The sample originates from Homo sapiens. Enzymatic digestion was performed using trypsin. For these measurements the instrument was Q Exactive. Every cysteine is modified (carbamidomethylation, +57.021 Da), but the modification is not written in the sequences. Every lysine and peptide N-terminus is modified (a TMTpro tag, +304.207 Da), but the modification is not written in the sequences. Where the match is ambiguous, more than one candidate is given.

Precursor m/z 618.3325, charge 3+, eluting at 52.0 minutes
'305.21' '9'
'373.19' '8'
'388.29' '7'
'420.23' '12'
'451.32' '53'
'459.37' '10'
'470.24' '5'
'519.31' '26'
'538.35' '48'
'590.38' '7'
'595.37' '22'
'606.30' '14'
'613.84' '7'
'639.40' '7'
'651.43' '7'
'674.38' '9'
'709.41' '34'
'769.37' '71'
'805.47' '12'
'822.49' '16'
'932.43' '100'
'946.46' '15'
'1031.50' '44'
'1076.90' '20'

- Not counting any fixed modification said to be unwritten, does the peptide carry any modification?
  No, none to report.

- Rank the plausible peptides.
  #1 EGDYYVLNGSK, probability 90%

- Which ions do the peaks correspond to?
  intact tag	305.21
y(1)	451.32
y(2)	538.35
y(3)	595.37
b(3)	606.30
y(4)	709.41
b(4)	769.37
y(5)-NH3	805.47
y(5)	822.49
b(5)	932.43
b(6)	1031.50

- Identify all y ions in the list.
  y1, y2, y3, y4 and y5.